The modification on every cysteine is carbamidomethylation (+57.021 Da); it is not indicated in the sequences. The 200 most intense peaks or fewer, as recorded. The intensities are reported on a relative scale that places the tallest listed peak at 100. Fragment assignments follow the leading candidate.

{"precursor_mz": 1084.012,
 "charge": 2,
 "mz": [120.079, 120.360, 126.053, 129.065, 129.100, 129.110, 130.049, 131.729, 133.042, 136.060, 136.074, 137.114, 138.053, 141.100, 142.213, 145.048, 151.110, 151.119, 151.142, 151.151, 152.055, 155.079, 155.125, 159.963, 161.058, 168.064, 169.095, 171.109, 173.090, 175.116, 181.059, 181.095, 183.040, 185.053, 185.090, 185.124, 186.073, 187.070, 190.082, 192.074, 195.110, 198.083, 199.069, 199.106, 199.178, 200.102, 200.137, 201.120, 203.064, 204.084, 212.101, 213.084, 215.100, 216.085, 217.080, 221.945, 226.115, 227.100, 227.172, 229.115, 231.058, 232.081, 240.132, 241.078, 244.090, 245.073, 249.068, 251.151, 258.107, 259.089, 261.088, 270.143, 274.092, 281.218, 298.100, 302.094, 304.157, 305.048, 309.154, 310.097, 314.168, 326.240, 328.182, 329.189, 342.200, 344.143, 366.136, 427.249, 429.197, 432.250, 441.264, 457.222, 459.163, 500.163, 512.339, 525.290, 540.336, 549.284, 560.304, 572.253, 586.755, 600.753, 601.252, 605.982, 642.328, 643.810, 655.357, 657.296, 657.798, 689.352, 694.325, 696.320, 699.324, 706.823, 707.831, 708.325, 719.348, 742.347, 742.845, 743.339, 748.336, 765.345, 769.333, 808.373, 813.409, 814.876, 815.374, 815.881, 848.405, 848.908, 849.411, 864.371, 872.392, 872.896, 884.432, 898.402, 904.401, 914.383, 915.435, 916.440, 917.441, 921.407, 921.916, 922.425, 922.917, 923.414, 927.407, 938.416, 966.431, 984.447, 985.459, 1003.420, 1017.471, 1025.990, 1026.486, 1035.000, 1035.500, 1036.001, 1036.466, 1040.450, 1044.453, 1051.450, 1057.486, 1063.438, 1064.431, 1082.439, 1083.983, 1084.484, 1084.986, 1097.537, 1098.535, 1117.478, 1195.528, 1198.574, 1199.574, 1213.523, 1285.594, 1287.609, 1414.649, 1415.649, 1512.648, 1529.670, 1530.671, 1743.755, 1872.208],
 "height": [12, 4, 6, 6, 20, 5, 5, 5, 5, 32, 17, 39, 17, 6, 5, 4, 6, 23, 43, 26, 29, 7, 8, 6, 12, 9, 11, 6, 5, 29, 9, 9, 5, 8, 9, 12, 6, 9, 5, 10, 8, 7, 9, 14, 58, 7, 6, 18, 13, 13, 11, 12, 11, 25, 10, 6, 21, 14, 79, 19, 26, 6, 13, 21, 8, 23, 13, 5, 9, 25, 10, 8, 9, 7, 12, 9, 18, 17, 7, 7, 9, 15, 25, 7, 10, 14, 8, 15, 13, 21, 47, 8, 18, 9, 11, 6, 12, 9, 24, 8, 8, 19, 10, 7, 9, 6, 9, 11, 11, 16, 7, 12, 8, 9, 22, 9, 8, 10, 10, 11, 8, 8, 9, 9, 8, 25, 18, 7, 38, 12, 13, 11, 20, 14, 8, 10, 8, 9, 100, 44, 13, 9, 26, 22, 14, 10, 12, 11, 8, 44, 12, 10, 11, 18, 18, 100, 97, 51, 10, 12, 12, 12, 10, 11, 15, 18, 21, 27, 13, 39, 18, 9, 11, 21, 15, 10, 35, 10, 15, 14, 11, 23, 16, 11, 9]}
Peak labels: 175.116 y1 +R, 304.157 y2 +E, 432.250 y3 +K, 560.304 y4 +Q, 689.352 y5 +E, 915.435 y7 +PE, 1195.528 y9 +LS[Phospho], 1512.648 y12 +EST, 227.172 b2 +LL, 326.240 b3 +V, 441.264 b4 +D, 540.336 b5 +V, 655.357 b6 +D, 898.402 y7-NH3, 984.447 y8-H3PO4, 1064.431 y8-H2O, 1097.537 y9-H3PO4, 549.284 y9-H3PO4²⁺, 1198.574 y10-H3PO4, 1414.649 y12-H3PO4, 707.831 y12-H3PO4²⁺, 1529.670 y13-H3PO4, 765.345 y13-H3PO4²⁺, 814.876 y14-H3PO4²⁺, 1743.755 y15-H3PO4, 872.392 y15-H3PO4²⁺, 921.916 y16-H3PO4²⁺, 199.178 a2, 512.339 a5, 1035.000 prec-H3PO4²⁺, 1083.983 prec²⁺, 199.069 internal ES-H2O, 199.106 internal PE-CO, 215.100 internal VD, 217.080 internal ES, 227.100 internal PE, 241.078 internal EE-H2O, 245.073 internal DE, 258.107 internal EQ, 259.089 internal EE, 314.168 internal VDV, 328.182 internal LVD, 344.143 internal VDE, 427.249 internal LVDV, 429.197 internal VDVD, 459.163 internal DVDE, 129.110 R immonium, 329.189 internal LVD 13C, 708.325 y12-H3PO4²⁺ 13C, 815.374 y14-H3PO4²⁺ 13C, 815.881 y14-H3PO4²⁺ 13C2, 872.896 y15-H3PO4²⁺ 13C, 916.440 y7 13C, 917.441 y7 13C2, 922.425 y16-H3PO4²⁺ 13C, 922.917 y16-H3PO4²⁺ 13C2, 923.414 y16-H3PO4²⁺ 13C3, 985.459 y8-H3PO4 13C, 1035.500 prec-H3PO4²⁺ 13C, 1036.001 prec-H3PO4²⁺ 13C2, 1084.484 prec²⁺ 13C, 1084.986 prec²⁺ 13C2, 1098.535 y9-H3PO4 13C, 1199.574 y10-H3PO4 13C, 1415.649 y12-H3PO4 13C, 1530.671 y13-H3PO4 13C
Likeliest peptide: LLVDVDESTLS[Phospho]PEEQKER
Confidence: confident
Modified residues: phosphorylation on S11
Backbone bonds with an ion: 12 of 17
Species: Homo sapiens
Measured neutral mass: 2166.009 Da

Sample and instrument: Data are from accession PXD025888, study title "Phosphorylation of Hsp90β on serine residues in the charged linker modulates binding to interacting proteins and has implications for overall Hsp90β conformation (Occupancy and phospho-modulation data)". The sample is from Homo sapiens. MS/MS acquired on Orbitrap Fusion.